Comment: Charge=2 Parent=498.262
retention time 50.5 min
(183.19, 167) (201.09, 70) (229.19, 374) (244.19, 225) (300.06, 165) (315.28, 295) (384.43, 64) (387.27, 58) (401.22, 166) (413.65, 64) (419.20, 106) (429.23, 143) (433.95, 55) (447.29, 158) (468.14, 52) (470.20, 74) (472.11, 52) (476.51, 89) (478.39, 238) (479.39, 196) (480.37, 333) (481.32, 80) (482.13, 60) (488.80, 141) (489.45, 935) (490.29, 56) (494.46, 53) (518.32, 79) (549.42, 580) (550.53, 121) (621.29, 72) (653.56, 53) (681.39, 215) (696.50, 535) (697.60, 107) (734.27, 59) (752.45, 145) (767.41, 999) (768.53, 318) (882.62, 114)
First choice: LDAFAYAPK
Estimated probability: 0.99
Chemical formula: C48H70N10O13
Share of listed intensity explained: 73%
Bond coverage: 7 of 8
Protein: Sucrose phosphorylase (SAMN02745229_01878, A0A1M5Z0U6)
Taxon: Butyrivibrio fibrisolvens
Stretches of unproven order: P8-K9
Ion assignments:
(183.19, 167) [?] (201.09, 70) [a2] (229.19, 374) [b2] (244.19, 225) [y2] (300.06, 165) [?] (315.28, 295) [y3] (384.43, 64) [y7++] (387.27, 58) [?] (401.22, 166) [?] (413.65, 64) [?] (419.20, 106) [?] (429.23, 143) [b4-H2O] (433.95, 55) [?] (447.29, 158) [b4] (468.14, 52) [?] (470.20, 74) [?] (472.11, 52) [?] (476.51, 89) [?] (478.39, 238) [y4] (479.39, 196) [?] (480.37, 333) [?] (481.32, 80) [?] (482.13, 60) [?] (488.80, 141) [?] (489.45, 935) [parent-H2O++] (490.29, 56) [?] (494.46, 53) [?] (518.32, 79) [b5] (549.42, 580) [y5] (550.53, 121) [y5 M+1] (621.29, 72) [?] (653.56, 53) [?] (681.39, 215) [b6] (696.50, 535) [y6] (697.60, 107) [y6 M+1] (734.27, 59) [b7-H2O] (752.45, 145) [b7] (767.41, 999) [y7] (768.53, 318) [y7 M+1] (882.62, 114) [y8]

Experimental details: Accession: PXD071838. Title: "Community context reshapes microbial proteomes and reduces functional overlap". Proteins were subjected to digestion with trypsin. MS/MS fragmentation: CID. Fragment m/z values are accurate only to about 0.5.